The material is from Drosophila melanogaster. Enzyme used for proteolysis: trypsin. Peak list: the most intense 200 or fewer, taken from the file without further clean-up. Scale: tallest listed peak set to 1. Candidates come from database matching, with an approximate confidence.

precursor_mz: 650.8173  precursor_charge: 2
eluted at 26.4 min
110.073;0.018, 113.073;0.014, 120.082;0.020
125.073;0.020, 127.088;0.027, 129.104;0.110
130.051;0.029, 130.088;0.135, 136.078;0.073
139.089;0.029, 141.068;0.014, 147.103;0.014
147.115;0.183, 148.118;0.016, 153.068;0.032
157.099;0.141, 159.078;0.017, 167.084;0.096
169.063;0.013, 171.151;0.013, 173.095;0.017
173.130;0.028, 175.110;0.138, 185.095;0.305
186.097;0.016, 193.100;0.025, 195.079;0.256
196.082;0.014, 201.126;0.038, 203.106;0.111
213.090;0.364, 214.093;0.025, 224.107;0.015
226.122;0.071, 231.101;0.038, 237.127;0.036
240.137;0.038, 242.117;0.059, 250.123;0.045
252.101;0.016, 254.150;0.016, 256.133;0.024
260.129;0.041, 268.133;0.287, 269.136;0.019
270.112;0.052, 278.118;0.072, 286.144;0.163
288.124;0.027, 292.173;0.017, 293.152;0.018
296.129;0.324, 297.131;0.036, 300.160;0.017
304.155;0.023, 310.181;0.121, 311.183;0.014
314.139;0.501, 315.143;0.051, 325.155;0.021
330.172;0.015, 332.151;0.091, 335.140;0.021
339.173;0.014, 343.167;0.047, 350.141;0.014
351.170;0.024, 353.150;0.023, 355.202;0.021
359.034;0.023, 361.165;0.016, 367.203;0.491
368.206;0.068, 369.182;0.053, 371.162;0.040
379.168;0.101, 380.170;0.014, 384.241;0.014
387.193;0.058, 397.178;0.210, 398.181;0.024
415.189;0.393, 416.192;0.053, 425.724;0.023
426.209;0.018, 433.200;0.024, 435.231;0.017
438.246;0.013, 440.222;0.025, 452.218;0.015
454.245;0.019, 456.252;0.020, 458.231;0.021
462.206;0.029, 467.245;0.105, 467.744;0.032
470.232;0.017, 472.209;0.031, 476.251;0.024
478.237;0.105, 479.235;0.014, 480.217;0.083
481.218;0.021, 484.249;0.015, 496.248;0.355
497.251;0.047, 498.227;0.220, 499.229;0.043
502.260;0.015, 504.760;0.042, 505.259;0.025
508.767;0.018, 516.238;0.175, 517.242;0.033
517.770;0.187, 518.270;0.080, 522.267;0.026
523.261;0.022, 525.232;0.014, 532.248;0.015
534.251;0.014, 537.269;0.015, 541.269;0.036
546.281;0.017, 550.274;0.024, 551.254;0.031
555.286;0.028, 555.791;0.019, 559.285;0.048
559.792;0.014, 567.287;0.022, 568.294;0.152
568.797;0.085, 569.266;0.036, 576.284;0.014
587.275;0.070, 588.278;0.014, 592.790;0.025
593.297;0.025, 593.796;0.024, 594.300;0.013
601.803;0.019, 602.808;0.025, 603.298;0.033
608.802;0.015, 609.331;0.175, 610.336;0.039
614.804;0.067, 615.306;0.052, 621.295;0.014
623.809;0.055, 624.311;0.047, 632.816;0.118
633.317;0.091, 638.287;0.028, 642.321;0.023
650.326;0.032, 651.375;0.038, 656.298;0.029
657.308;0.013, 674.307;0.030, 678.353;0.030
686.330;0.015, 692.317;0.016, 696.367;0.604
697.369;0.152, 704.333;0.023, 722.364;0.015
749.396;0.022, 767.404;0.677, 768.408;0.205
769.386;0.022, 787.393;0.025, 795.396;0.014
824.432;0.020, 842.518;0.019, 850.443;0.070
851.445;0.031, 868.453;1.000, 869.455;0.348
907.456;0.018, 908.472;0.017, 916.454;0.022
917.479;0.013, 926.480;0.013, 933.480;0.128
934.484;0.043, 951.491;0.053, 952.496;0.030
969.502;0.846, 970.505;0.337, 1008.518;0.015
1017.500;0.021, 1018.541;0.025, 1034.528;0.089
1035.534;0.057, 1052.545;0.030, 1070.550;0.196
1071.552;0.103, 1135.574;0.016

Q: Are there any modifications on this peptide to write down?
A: Yes, the peptide has acetylation on the N-terminus.

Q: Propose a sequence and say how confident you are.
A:
#1 (+42.01)-STTTTASIEGYK: secure, 99%

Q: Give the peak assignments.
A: 129.104: y(1)-H2O+, 130.051: b(1)+, 130.088: y(1)-NH3+, 136.078: immonium Y, 141.068: int. AS-H2O, 147.115: y(1)+, 148.118: y(1)+ isotope, 159.078: int. AS, 173.095: int. TA, 173.130: int. SI-CO, 201.126: int. SI, 203.106: a(2)+, 213.090: b(2)-H2O+, 214.093: b(2)-H2O+ isotope, 231.101: b(2)+, 242.117: int. TAS-H2O, 260.129: int. TAS, 293.152: y(2)-NH3+, 300.160: int. IEG, 304.155: a(3)+, 310.181: y(2)+, 311.183: y(2)+ isotope, 314.139: b(3)-H2O+, 315.143: b(3)-H2O+ isotope, 330.172: int. SIE, 332.151: b(3)+, 350.141: int. EGY, 367.203: y(3)+, 368.206: y(3)+ isotope, 387.193: int. SIEG, 415.189: b(4)-H2O+, 416.192: b(4)-H2O+ isotope, 425.724: y(8)-H2O++, 433.200: b(4)+, 476.251: y(9)-H2O++, 478.237: y(4)-H2O+, 496.248: y(4)+, 497.251: y(4)+ isotope, 516.238: b(5)-H2O+, 517.242: b(5)-H2O+ isotope, 534.251: b(5)+, 587.275: b(6)-H2O+, 588.278: b(6)-H2O+ isotope, 609.331: y(5)+, 610.336: y(5)+ isotope, 674.307: b(7)-H2O+, 678.353: y(6)-H2O+, 692.317: b(7)+, 696.367: y(6)+, 697.369: y(6)+ isotope, 749.396: y(7)-H2O+, 767.404: y(7)+, 768.408: y(7)+ isotope, 787.393: b(8)-H2O+, 850.443: y(8)-H2O+, 851.445: y(8)-H2O+ isotope, 868.453: y(8)+, 869.455: y(8)+ isotope, 951.491: y(9)-H2O+, 952.496: y(9)-H2O+ isotope, 969.502: y(9)+, 970.505: y(9)+ isotope, 1052.545: y(10)-H2O+, 1070.550: y(10)+, 1071.552: y(10)+ isotope

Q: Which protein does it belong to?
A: Bifunctional phosphoribosylaminoimidazole carboxylase/phosphoribosylaminoimidazole succinocarboxamide synthetase (Paics, Q9I7S8), residues 2 to 13.

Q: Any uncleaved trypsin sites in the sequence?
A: None were missed.